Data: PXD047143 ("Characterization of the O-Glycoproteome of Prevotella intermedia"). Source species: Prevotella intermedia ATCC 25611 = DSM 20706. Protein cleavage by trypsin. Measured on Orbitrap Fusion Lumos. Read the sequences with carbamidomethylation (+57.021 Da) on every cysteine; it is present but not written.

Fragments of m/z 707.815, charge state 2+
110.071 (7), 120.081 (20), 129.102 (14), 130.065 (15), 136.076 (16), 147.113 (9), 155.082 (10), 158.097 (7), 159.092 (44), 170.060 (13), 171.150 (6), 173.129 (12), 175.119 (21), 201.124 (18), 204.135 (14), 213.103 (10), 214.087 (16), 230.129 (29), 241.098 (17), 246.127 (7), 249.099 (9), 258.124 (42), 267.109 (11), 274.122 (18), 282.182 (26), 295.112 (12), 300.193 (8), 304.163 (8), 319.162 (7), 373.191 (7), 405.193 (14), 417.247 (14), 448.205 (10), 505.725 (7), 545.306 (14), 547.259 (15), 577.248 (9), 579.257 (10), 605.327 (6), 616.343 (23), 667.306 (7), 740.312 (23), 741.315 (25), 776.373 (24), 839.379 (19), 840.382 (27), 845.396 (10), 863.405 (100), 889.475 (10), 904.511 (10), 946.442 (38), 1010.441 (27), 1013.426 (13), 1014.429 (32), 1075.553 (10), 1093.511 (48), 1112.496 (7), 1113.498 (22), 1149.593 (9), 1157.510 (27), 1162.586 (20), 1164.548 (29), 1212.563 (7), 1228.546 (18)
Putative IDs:
1. WAFM(+15.99)SCAQLER - 0.99
Theoretical neutral mass: 1413.6169 Da
Identified fragments:
y1: 175.12
y2: 304.16
y3: 417.25
y4: 545.31
y5: 616.34
y6: 776.37
y7: 863.41
y8: 1010.44
y8(2+): 505.73
y9: 1157.51
y9(2+): 579.26
y10: 1228.55
b2: 258.12
b3: 405.19
y7-18: 845.40
y8-64: 946.44
y9-64: 1093.51
y9-64(2+): 547.26
y10-64: 1164.55
a2: 230.13
immonium F: 120.08
immonium W: 159.09